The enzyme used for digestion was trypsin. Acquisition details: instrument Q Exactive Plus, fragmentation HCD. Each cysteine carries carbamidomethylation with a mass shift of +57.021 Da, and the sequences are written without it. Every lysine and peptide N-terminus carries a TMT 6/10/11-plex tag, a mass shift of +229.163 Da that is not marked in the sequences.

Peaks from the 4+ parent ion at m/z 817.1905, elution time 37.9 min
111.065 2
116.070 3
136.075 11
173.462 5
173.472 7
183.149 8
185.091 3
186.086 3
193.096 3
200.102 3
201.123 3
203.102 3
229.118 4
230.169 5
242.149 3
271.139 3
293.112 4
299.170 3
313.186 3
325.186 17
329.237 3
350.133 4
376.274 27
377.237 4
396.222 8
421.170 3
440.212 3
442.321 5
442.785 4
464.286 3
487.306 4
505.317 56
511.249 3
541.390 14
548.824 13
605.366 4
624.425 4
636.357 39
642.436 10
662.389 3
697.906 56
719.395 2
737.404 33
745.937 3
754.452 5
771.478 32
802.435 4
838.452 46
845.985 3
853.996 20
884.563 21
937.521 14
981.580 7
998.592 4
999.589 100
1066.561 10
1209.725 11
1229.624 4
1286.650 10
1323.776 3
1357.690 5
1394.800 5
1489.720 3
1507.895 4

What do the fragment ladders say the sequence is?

The precursor is at m/z 817.1905, its charge is 4+, and its neutral mass is 3264.733 Da.

Here is the y series, read from the C-terminus and starting from water plus a proton (19.018):
y1 376.274: +357.256 = K(+229.16)
y2 505.317: +129.043 = E
y3 636.357: +131.040 = M
y4 737.404: +101.047 = T
y5 838.452: +101.048 = T
y6 937.521: +99.069 = V
y7 1066.561: +129.040 = E
y8 1229.624: +163.063 = Y
y9 1286.650: +57.026 = G
y10 1357.690: +71.040 = A
What is left from the last y ion to MH+: 1908.05 = a gap, left open

The b series is read from the N-terminus and starts from a proton (1.007):
b1 329.237: +328.230 = V with the terminal +229.16
b2 442.321: +113.084 = L/I
b3 541.390: +99.069 = V
b4 642.436: +101.046 = T
b5 771.478: +129.042 = E
b6 884.563: +113.085 = L/I
b7 999.589: +115.026 = D
b9 1209.725: +210.136 = a gap that may be L/I + P (this step gives no order)
b10 1323.776: +114.051 = N
b11 1394.800: +71.024 = A
b12 1507.895: +113.095 = L/I

Between the cleavages of b 1507.895 and y 1357.690, by the precursor mass: 401.16 = a gap, left open

That gives VLVTELD[gap 210.136]NAL[gap 401.16]AGYEVTTMEK; these steps do not settle the rest. Each L may be isoleucine.

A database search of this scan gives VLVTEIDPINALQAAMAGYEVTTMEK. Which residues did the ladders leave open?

210.136 = PI (calculated 210.137)
401.16 = QAAM (calculated 401.173)
Total: 3264.739 Da calculated, 3264.733 Da from the precursor.

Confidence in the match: 99%
Ion assignments:
Y immonium 136.075
internal-TT-H2O 185.091
internal-NA 186.086
internal-QA 200.102
internal-VT 201.123
internal-TT 203.102
internal-ID 229.118
tag ion 230.169
internal-LQ 242.149
internal-QAA 271.139
internal-YE 293.112
internal-INA 299.170
internal-ALQ 313.186
internal-PIN 325.186
b1 329.237
internal-GYE 350.133
y1 376.274
internal-PINA 396.222
internal-AGYE 421.170
internal-DPIN 440.212
b2 442.321
y2-H2O 487.306
y2 505.317
b3 541.390
b4-H2O 624.425
y3 636.357
b4 642.436
y4-H2O 719.395
y4 737.404
b5 771.478
y5 838.452
b6 884.563
y6 937.521
b7-H2O 981.580
b7 999.589
y7 1066.561
b9 1209.725
y8 1229.624
y9 1286.650
b10 1323.776
y10 1357.690
b11 1394.800
b12 1507.895